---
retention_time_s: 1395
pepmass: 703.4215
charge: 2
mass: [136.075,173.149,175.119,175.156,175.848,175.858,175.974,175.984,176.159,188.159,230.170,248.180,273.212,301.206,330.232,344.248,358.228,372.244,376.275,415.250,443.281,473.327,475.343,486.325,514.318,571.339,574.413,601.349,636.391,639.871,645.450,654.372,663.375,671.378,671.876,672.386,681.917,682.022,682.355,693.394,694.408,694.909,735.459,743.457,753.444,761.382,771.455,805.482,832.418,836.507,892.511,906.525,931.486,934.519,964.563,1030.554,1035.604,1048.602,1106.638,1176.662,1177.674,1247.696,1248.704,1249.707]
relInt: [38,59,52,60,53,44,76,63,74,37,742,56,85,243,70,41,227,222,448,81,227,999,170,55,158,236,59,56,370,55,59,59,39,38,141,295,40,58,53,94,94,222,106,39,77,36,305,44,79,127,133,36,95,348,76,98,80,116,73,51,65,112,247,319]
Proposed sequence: [TMT6plex]-QGVSC[Carbamidomethyl]AVVK[TMT6plex]
Confidence: 90%
Other contenders: n/a
Theoretical neutral mass: 1404.8165 Da
Bonds covered: 8 of 8
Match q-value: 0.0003
Precursor neutral mass: 1404.828 Da
Order not fixed by the main ion series: none
Peak assignments:
ion	m/z
y1	376.275
y2	475.343
y3	574.413
y4	645.450
y5	805.482
y6	892.511
y8	1048.602
b1	358.228
b2	415.250
b3	514.318
b4	601.349
b5	761.382
b6	832.418
b7	931.486
b8	1030.554
a1	330.232
a3	486.325
p-H2O^2+	694.408
tag ion	230.170

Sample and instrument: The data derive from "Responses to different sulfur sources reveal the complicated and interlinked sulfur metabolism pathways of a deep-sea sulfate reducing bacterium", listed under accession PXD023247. Taxonomy: Oceanidesulfovibrio marinus. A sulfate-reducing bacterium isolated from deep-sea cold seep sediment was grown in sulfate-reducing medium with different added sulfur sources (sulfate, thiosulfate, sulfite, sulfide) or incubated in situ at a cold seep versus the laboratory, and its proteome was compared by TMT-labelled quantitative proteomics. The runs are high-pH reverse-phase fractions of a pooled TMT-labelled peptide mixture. Sample details: run type: fraction series; strain: CS1; material: cells. The proteins had been digested by trypsin. Fragmentation was carried out by HCD, with Q Exactive Plus as the instrument.